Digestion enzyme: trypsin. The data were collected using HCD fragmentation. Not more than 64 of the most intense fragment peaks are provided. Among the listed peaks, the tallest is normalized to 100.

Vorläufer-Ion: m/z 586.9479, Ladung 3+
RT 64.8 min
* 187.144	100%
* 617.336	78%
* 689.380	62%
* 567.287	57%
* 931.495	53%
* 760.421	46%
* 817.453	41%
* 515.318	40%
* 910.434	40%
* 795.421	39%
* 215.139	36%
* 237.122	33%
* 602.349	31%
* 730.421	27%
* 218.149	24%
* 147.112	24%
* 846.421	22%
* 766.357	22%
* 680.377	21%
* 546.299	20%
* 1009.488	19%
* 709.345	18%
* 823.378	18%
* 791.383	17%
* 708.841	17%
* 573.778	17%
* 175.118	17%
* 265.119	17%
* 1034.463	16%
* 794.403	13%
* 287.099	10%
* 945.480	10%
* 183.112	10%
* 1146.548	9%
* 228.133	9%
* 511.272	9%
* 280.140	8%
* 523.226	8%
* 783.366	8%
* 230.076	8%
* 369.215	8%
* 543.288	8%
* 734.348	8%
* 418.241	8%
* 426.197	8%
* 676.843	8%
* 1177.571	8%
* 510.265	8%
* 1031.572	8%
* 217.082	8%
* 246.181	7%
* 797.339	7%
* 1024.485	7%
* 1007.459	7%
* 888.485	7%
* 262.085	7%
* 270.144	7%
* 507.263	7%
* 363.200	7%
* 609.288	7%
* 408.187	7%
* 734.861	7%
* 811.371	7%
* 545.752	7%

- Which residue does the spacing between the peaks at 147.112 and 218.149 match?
  Gap of 71.037 observed, consistent with residue mass 71.037 for alanine (A).

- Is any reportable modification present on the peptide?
  Yes. The peptide carries the following: oxidation on M11.

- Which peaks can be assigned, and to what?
  147.112 (y1 +K), 218.149 (y2 +A), 797.339 (y7), 910.434 (y8 +L), 1009.488 (y9 +V), 1146.548 (y10 +H), 573.778 (y10(2+)), 609.288 (y11(2+) +A), 708.841 (y14(2+) +GAA), 766.357 (y15(2+) +D), 823.378 (y16(2+) +N), 228.133 (b2 +IN), 846.421 (y8-CH4SO), 676.843 (y14-CH4SO(2+)), 791.383 (y16-CH4SO(2+)), 945.480 (b10-NH3), 709.345 (y14(2+) isotope)

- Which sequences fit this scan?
  INDGAAAHVLM[+15.9949]SESEAK, 99%
Probable co-eluting peptide: TITYTDSSGAASSPTAVK/3 at m/z 586.29, with 215.139 (b2), 246.181 (y2), 515.318 (y5), 602.349 (y6), 689.380 (y7), 760.421 (y8), 888.485 (y10), 1177.571 (y13)